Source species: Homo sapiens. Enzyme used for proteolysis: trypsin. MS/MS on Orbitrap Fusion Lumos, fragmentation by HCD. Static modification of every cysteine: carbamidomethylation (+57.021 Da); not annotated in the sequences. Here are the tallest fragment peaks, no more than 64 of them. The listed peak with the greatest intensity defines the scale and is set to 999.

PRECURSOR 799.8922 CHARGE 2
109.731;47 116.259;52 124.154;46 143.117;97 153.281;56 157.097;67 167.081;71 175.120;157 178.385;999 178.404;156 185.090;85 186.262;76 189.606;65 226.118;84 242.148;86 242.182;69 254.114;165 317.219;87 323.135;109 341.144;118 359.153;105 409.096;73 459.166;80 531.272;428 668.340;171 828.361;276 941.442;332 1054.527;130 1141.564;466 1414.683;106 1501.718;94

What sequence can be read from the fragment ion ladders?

Precursor (2+) at m/z 799.8922: neutral mass 1597.770 Da.

y series | from C-terminus | start H2O + H+ (19.018):
y1 175.120: +156.102 = R
y? 531.272: +356.152 = an unassigned stretch
y? 668.340: +137.068 = H
y? 828.361: +160.021 = C(+57.02)
y? 941.442: +113.081 = L/I
y? 1054.527: +113.085 = L/I
y? 1141.564: +87.037 = S
y? 1414.683: +273.119 = tentatively C(+57.02) + L/I, or S + W, order unknown
y? 1501.718: +87.035 = S
Remaining mass between the last y ion and MH+: 97.06 = P

b ladder, read from the N-terminal end, beginning with a proton (1.007):
b2 185.090: +184.083 = tentatively P + S, order unknown
b4 359.153: +174.063 = maybe S + S

Given the precursor mass, the b ion at 359.153 and the y ion at 1141.564 break bonds that are 99.07 apart: V

These singly charged ions give only part of the sequence: PS{174.063}VSLLCH{356.152}R. L is written for L/I.

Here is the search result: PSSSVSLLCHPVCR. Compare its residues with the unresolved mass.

174.063: SS, 174.064 by calculation
356.152: PVC(cam), 356.152 by calculation
Calculated mass 1597.770 Da; observed 1597.770 Da.

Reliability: very strong
Interpreted peaks: a2 (157.097), b2-H2O (167.081), y1 (175.120), b2 (185.090), b3-H2O (254.114), b4-H2O (341.144), b4 (359.153), y4 (531.272), y5 (668.340), y6 (828.361), y7 (941.442), y8 (1054.527), y9 (1141.564), y12 (1414.683), y13 (1501.718)